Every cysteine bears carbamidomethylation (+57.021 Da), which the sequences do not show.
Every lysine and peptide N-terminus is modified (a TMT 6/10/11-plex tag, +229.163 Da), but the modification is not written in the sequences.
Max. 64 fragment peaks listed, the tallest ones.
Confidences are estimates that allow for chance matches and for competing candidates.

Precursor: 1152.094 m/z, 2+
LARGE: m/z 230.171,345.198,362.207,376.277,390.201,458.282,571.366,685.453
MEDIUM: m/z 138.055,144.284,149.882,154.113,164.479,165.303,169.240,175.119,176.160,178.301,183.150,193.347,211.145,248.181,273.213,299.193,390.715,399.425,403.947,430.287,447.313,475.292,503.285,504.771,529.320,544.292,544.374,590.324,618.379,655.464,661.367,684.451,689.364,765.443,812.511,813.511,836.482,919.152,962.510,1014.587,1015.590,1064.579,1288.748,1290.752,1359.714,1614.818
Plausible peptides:
1. CIWPDTPLECIVSLGTGR (high)
Chemical formula: C98[13C]4H164N25[15N]O30S2
Share of listed intensity explained: 29%
Bond coverage: 6 of 17
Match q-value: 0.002
Source protein: Calcium-independent phospholipase A2-gamma (Pnpla8, Q8K1N1)
Observed mass: 2302.173 Da
Residues whose order the peaks leave open: P4-E9, C10-V12, S13-G17
Matched peaks:
y_1	175.12
cleaved tag	230.17
a_1	362.21
b_1	390.20
a_2	475.29
b_2	503.29
y_6	590.32
a_3	661.37
b_3	689.36
y_9	962.51
Another precursor seems to contribute: DIILQSNPLLEAFGNAK/2 at m/z 1151.17, with y_1 376.28, y_2 447.31, b_2 458.28, b_3 571.37, y_4 618.38, b_4 684.45, y_5 765.44, b_5 812.51, y_6 836.48, y_10 1288.75

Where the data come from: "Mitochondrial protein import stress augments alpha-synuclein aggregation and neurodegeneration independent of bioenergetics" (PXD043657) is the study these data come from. Taxon: Mus musculus. Experimental condition: material: spinal cord, Triton X-100 insoluble fraction; extract: 0.5% Triton X-100 insoluble fraction. Peptides were produced with trypsin as the protease. MS/MS acquired on Orbitrap Fusion Lumos.